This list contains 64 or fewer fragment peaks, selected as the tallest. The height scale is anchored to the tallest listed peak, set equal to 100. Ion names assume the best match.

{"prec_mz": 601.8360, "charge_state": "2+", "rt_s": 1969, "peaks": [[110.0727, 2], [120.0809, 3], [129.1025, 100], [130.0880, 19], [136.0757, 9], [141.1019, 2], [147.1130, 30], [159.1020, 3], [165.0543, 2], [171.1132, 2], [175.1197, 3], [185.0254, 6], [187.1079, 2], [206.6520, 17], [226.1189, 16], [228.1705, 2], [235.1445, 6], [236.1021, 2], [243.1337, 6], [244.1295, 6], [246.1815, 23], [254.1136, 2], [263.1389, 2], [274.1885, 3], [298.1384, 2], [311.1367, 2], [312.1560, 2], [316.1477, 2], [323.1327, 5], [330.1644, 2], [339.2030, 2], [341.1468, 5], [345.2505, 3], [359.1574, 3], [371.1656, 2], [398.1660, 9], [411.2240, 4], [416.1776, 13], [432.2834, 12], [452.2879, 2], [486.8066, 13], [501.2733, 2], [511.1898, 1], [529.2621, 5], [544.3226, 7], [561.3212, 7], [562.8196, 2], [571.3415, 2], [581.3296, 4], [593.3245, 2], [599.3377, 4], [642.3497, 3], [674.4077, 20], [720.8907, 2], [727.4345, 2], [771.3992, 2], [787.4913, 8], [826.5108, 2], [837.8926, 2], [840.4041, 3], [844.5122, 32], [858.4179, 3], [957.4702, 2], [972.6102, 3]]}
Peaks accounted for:
129.1025	y1-H2O
130.0880	y1-NH3
147.1130	y1
171.1132	int GI
187.1079	int SV
228.1705	y2-H2O
243.1337	int LE
244.1295	int DK
246.1815	y2
312.1560	int LES-H2O
330.1644	int LES
341.1468	b3-H2O
345.2505	y3
359.1574	b3
398.1660	b4-H2O
416.1776	b4
432.2834	y4
486.8066	y9++
529.2621	b5
544.3226	y10++
561.3212	y5
593.3245	p-NH3++
642.3497	b6
674.4077	y6
771.3992	b7
787.4913	y7
826.5108	y8-H2O
840.4041	b8-H2O
844.5122	y8
858.4179	b8
972.6102	y9
Match: DDKGILESVVK
Chance of being right: 0.99
Elemental formula: C52H91N13O19; Bonds covered: 10 of 10; Protein: CRISPR system Cmr endoribonuclease Cmr4 (cmr4, Q8U1S9); Observed mass: 1201.657 Da; Order not fixed by the main ion series: none

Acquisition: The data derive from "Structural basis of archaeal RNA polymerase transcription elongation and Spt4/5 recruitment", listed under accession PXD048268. The material is from Pyrococcus furiosus. Recorded for this sample: strain: HisOnly; material: His-tag affinity eluate from cell lysate; genotype: plasmid expressing 6xHis-tag only; treatment: pulldown bait: His-tag only (control); time: 12 hours growth; medium: half-strength SME with yeast extract, peptone, pyruvate; setting: 95 °C, anaerobic. Protein digestion was performed with trypsin. Which instrument? Q Exactive HF.